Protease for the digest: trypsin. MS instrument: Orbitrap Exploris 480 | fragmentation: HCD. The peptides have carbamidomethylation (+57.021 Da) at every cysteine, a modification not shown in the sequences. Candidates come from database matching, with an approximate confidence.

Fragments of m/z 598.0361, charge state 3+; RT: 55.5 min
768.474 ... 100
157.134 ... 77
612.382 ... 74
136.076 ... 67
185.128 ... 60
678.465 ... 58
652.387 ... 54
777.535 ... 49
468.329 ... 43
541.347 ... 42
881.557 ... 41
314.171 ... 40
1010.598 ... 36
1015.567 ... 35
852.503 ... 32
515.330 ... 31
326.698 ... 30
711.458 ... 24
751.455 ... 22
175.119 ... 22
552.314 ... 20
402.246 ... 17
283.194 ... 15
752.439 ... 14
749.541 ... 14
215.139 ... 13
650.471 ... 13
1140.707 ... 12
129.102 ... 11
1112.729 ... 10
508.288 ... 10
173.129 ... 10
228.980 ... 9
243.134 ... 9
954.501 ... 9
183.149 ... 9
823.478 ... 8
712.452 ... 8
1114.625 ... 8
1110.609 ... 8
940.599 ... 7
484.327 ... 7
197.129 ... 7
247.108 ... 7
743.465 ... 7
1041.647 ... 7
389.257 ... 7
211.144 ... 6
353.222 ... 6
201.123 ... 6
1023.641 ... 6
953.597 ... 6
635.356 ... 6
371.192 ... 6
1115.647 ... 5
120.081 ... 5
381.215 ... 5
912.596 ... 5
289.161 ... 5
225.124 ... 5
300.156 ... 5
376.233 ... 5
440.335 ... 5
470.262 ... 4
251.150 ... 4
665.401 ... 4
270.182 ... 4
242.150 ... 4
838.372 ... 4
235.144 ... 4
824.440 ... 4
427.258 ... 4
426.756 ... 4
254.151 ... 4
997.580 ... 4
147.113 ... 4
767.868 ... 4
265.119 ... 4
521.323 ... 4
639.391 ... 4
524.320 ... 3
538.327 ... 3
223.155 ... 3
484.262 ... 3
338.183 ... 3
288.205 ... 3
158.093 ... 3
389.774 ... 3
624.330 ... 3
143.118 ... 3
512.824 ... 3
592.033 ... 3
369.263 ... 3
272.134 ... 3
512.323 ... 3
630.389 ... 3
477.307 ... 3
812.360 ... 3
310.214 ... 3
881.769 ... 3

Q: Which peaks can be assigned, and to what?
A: 136.076: imm. Y, 158.093: y1-NH3, 173.129: int TV-CO, 175.119: y1, 183.149: int PL-CO, 197.129: int VP, 201.123: int TV, 211.144: int PL, 223.155: int HL-CO, 247.108: int YT-H2O, 251.150: int HL, 265.119: int YT, 272.134: y2-NH3, 283.194: b5^2, 289.161: y2, 310.214: int IVP, 326.698: y5^2, 338.183: int TVH, 369.263: b3, 376.233: y6^2, 402.246: y3, 426.756: y7^2, 427.258: y7^2 13C, 440.335: a4, 468.329: b4, 508.288: y8^2, 512.323: b9-H2O^2, 512.824: b9-H2O^2 13C, 515.330: y4, 521.323: b9^2, 592.033: precursor-H2O^3, 630.389: b11-H2O^2, 635.356: y5-NH3, 639.391: b11^2, 650.471: a6, 652.387: y5, 678.465: b6, 743.465: b13-H2O^2, 749.541: a7, 751.455: y6, 777.535: b7, 852.503: y7, 912.596: a8, 940.599: b8, 1015.567: y8, 1023.641: b9-H2O, 1041.647: b9, 1114.625: y9, 1140.707: b10

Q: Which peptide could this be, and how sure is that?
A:
#1 RVIVPLVYTVHLLNR [confident]